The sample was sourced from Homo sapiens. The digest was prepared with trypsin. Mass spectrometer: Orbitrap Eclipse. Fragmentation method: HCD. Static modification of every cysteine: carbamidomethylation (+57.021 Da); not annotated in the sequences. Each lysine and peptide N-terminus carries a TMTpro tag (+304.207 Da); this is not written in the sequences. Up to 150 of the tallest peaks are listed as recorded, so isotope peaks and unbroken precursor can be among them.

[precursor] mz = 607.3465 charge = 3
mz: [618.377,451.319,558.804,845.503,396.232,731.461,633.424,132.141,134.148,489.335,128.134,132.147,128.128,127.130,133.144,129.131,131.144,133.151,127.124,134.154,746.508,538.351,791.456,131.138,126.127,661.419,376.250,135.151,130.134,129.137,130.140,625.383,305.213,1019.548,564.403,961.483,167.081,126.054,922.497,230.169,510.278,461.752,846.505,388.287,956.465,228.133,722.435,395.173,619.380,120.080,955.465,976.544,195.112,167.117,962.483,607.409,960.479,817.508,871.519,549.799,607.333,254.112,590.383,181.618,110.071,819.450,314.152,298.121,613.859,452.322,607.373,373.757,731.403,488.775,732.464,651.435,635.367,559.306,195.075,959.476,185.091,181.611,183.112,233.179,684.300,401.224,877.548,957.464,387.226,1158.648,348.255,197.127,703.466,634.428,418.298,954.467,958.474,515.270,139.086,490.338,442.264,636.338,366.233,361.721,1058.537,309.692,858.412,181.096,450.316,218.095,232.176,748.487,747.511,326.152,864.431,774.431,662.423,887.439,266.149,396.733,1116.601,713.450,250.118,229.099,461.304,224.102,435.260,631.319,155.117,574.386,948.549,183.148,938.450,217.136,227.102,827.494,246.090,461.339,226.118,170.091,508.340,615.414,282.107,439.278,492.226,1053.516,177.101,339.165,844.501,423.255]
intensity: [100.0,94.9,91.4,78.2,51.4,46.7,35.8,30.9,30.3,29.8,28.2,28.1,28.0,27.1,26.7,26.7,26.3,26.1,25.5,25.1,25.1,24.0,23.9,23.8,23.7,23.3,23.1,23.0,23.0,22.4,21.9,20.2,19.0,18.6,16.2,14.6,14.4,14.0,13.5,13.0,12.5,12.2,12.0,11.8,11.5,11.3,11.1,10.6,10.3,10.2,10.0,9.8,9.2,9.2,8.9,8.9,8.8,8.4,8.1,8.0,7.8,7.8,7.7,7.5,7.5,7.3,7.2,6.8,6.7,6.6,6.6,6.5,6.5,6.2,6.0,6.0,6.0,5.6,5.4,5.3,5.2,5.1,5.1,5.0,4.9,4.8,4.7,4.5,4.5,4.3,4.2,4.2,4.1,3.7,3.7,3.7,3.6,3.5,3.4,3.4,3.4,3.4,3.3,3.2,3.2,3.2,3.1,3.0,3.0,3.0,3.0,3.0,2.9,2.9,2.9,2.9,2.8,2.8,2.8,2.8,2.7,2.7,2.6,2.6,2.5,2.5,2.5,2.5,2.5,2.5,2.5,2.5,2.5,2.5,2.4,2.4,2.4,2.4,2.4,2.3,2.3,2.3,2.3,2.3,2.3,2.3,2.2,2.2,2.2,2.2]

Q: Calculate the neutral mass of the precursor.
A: Applying (m/z − 1.00728) × 3 yields 1819.018 Da.

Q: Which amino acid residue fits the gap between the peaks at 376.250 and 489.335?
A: A residue mass of 113.084, that of leucine or isoleucine (L/I), matches the observed gap of 113.085.

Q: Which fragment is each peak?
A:
y1 451.319
y2 564.403
y3 731.403
b1 376.250
b2 489.335
b3 618.377
b4 731.461
b5 845.503
b6 976.544
y3-H3PO4 633.424
y4-H3PO4 746.508
y4-H3PO4^2 373.757
y5-H3PO4 877.548
y5-H3PO4^2 439.278
b4-H2O 713.450
b5-H2O 827.494
b8-H3PO4 1158.648
a1 348.255
a2 461.339
a3 590.383
a4 703.466
a5 817.508
a6 948.549
NM-CO internal 218.095
LN internal 228.133
NM internal 246.090
whole tag 305.213
reporter ion 126.127
reporter ion 127.124
reporter ion 127.130
reporter ion 128.128
reporter ion 128.134
reporter ion 129.131
reporter ion 129.137
reporter ion 130.134
reporter ion 130.140
reporter ion 131.138
reporter ion 131.144
reporter ion 132.141
reporter ion 132.147
reporter ion 133.144
reporter ion 133.151
reporter ion 134.148
reporter ion 134.154
reporter ion 135.151
y1+i 452.322
b2+i 490.338
b3+i 619.380
y3-H3PO4+i 634.428
b4+i 732.464
y4-H3PO4+i 747.511
b5+i 846.505

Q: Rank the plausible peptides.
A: ALELNMLS[+79.9663]LK (confidence 99%)

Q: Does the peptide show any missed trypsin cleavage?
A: No.

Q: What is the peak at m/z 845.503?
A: The ion at m/z 845.503 is b5, corresponding to the first 5 residues (ALELN), charge 1+.

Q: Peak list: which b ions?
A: b1, b2, b3, b4, b5 and b6.